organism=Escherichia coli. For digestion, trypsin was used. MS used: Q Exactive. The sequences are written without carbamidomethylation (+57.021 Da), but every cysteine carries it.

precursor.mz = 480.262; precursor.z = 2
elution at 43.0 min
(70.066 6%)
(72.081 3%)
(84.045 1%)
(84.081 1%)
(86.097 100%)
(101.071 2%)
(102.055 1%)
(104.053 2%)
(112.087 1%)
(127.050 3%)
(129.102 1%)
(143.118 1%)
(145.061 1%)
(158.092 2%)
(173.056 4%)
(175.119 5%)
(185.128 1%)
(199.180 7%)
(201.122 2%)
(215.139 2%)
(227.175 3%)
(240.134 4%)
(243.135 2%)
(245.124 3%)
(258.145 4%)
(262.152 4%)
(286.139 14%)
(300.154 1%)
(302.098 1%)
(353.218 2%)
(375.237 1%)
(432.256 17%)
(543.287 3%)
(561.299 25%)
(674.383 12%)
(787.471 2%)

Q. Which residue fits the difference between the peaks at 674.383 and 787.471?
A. They sit 113.088 apart, and that matches leucine or isoleucine (L/I) (residue mass 113.084).

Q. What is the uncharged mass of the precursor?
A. A neutral mass of 958.509 Da follows from (m/z − 1.00728) × 2.

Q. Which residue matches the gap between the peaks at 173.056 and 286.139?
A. gap=113.083; residue=leucine or isoleucine (L/I); residue mass=113.084

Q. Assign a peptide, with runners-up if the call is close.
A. GDLLEGISR, 99%

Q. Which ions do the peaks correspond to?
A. 175.119 [y1 +R] | 262.152 [y2 +S] | 375.237 [y3 +I] | 432.256 [y4 +G] | 561.299 [y5 +E] | 674.383 [y6 +L] | 787.471 [y7 +L] | 173.056 [b2 +GD] | 286.139 [b3 +L] | 158.092 [y1-17] | 245.124 [y2-17] | 543.287 [y5-18] | 145.061 [a2] | 258.145 [a3] | 199.180 [int LL-28] | 201.122 [int IS] | 215.139 [int LE-28] | 227.175 [int LL] | 243.135 [int LE] | 300.154 [int LEG] | 84.045 [immonium E-18] | 86.097 [immonium L/I] | 102.055 [immonium E] | 112.087 [immonium R-17]

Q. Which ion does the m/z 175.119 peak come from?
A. m/z 175.119 is y1: the last residue (R), charge 1+.

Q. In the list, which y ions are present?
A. y1, y2, y3, y4, y5, y6 and y7.

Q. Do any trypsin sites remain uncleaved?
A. No.